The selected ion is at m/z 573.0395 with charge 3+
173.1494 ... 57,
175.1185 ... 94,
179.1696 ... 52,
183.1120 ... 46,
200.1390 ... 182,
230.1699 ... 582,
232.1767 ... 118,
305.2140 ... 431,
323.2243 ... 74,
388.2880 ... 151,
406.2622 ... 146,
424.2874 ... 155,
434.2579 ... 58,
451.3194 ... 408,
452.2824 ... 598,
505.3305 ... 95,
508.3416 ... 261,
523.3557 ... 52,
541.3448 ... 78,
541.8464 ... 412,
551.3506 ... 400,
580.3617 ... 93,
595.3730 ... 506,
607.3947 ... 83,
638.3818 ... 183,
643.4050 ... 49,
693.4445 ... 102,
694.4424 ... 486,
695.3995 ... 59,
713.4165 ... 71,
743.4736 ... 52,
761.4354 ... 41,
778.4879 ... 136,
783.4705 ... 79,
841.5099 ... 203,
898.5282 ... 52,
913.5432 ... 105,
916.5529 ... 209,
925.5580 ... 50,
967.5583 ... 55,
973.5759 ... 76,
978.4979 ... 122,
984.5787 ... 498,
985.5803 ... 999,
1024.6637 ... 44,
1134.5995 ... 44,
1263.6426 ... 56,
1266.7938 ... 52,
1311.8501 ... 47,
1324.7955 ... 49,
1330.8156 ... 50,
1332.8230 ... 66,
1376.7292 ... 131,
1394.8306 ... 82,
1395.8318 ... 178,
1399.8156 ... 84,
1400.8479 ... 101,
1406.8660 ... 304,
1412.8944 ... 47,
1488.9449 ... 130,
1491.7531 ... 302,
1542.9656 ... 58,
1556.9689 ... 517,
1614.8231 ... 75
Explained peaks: whole tag = 305.2140; b1 = 406.2622; y1 = 451.3194; b2 = 505.3305; y2 = 580.3617; y3 = 693.4445; b4 = 1024.6637; b6 = 1266.7938; y6 = 1311.8501
Proposed peptides:
- [TMTpro]-TVSK[TMTpro]LEK[TMTpro], probability 0.90
Calculated monoisotopic mass: 1716.0967 Da; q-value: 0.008; Organism: Mus musculus; Precursor neutral mass: 1716.097 Da; Residues the ladder does not order: S3-K4

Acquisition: Sample species: Mus musculus. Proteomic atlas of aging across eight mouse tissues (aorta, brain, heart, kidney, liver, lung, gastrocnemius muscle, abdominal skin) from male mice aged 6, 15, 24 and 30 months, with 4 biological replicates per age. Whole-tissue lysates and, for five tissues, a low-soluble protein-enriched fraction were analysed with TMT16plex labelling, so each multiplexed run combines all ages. Sample details: strain: C57BL/6J; genotype: wild type; mixed in run: ages 6, 15, 24 and 30 months. Proteolytic enzyme: trypsin. MS instrument: Orbitrap Fusion Lumos.